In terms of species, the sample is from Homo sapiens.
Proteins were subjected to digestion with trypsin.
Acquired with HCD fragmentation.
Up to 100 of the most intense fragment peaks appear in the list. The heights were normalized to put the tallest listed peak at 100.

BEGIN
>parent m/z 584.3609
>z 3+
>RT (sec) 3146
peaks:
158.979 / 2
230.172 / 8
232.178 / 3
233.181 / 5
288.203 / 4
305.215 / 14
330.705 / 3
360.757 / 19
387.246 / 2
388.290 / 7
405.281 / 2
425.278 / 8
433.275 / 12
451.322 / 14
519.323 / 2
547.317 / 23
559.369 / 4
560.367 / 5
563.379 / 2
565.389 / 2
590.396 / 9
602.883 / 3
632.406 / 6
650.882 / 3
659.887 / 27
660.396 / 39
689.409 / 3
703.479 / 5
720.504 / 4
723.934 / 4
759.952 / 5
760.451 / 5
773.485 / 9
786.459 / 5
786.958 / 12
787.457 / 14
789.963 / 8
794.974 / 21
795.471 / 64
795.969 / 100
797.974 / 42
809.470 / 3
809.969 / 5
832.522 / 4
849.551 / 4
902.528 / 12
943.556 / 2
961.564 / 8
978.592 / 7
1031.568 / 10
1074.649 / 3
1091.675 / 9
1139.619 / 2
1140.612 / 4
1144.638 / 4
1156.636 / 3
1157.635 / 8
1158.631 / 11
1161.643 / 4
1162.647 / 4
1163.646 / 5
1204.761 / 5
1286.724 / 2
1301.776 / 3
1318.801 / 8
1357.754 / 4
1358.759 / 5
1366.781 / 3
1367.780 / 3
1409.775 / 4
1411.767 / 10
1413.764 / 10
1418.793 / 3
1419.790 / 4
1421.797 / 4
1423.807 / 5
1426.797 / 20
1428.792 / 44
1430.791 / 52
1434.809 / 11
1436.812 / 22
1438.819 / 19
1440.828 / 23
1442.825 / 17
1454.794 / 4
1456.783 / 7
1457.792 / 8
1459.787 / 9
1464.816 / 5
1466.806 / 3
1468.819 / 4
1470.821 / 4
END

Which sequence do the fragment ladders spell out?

With a charge of 3+, the precursor at m/z 584.3609 amounts to 1750.061 Da as a neutral molecule.

From a start of water plus a proton (19.018), the y ions read from the C-terminal end:
y1 451.322: +432.304 = K(+304.21)
y3 720.504: +269.182 = maybe L/I + R; order not shown
y4 849.551: +129.047 = E
y5 978.592: +129.041 = E
y6 1091.675: +113.083 = L/I
y7 1204.761: +113.086 = L/I
y8 1318.801: +114.040 = N
The whole peptide (MH+) lies 432.27 above the last y ion, matching Q with the terminal +304.21

b ions, from the N-terminus, starting at a proton (1.007):
b1 433.275: +432.268 = Q with the terminal +304.21
b2 547.317: +114.042 = N
b3 660.396: +113.079 = L/I
b4 773.485: +113.089 = L/I
b5 902.528: +129.043 = E
b6 1031.568: +129.040 = E
Last b ion to whole peptide (MH+, less water): 701.49 = a gap that this step does not resolve

Result: (tmtpro)-QNLLEE<269.182>K(tmtpro), incomplete where a mass is shown. Any L could be I.

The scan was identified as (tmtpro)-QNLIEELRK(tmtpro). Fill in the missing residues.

269.182 Da is LR, whose residues add up to 269.185.
The whole peptide comes to 1750.060 Da, against 1750.061 measured.

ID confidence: confident
Assigned peaks: 305.22 -> intact tag, 360.76 -> y3(2+), 405.28 -> a1, 425.28 -> y4(2+), 433.28 -> b1, 451.32 -> y1, 519.32 -> a2, 547.32 -> b2, 590.40 -> y2-17, 602.88 -> y7(2+), 632.41 -> a3, 650.88 -> b8(2+), 660.40 -> b3, 703.48 -> y3-17, 720.50 -> y3, 773.49 -> b4, 832.52 -> y4-17, 849.55 -> y4, 902.53 -> b5, 961.56 -> y5-17, 978.59 -> y5, 1031.57 -> b6, 1074.65 -> y6-17, 1091.68 -> y6, 1204.76 -> y7, 1301.78 -> y8-17, 1318.80 -> y8